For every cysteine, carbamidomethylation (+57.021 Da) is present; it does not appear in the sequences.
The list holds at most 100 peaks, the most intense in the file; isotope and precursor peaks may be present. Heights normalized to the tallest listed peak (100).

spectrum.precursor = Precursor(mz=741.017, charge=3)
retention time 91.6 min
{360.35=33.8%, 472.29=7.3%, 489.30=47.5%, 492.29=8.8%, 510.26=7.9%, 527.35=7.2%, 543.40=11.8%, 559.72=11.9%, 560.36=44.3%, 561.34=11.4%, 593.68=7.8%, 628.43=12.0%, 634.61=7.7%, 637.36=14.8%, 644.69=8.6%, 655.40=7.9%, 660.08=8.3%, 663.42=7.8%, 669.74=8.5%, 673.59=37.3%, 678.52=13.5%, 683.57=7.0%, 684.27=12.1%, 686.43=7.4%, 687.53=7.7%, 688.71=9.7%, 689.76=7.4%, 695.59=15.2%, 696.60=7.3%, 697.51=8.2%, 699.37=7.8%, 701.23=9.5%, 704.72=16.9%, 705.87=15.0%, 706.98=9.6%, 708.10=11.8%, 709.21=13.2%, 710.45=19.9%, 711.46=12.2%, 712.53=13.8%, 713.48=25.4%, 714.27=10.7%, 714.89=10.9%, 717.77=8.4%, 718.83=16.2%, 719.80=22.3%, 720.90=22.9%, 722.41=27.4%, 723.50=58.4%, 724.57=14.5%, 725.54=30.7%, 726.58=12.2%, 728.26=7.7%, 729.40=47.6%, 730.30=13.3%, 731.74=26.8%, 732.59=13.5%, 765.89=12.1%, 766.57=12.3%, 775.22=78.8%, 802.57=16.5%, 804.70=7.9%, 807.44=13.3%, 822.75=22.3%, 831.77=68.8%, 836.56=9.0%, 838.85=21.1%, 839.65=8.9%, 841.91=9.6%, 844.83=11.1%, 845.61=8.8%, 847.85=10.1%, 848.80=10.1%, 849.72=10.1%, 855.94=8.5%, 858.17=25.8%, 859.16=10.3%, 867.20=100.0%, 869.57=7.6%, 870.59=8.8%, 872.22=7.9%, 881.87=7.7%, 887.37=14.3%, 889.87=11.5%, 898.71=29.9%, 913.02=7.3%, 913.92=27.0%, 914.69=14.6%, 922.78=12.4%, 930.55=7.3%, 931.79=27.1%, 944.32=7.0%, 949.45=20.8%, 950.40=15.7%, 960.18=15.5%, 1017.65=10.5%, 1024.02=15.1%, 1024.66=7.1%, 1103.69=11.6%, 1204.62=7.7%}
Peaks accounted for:
y3 +GQR: 360.35
y4 +E: 489.30
y5 +A: 560.36
y6 +L: 673.59
y7 +E: 802.57
y8 +Q: 930.55
y9 +S: 1017.65
y14(2+): 804.70
y16(2+) +TS: 898.71
b5: 527.35
b7 +SV: 713.48
b10 +CSE(me): 1103.69
b11 +T: 1204.62
b13(2+) +SQ: 710.45
b14(2+) +E: 775.22
b15(2+) +L: 831.77
b16(2+) +A: 867.20
b17(2+) +E: 931.79
b18(2+) +G: 960.18
b19(2+) +Q: 1024.02
y4-17: 472.29
y6-18: 655.40
y5-17 or b10-18(2+): 543.40
y5 iso1: 561.34
Top candidate: QPTVTSVCSE(me)TSQELAEGQR
Reliability: 0.80

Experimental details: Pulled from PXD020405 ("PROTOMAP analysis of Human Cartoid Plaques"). The sample was taken from Homo sapiens. Conditions of this sample: material: carotid atherosclerotic plaque tissue; clinical group: carotid atherosclerosis; method: SDS-PAGE in-gel tryptic digest, label-free LC-MS/MS; fraction: gel band 160701145910. Enzyme used for proteolysis: trypsin. Peptides were fragmented with CID. Expect fragment mass errors of up to 0.5 m/z.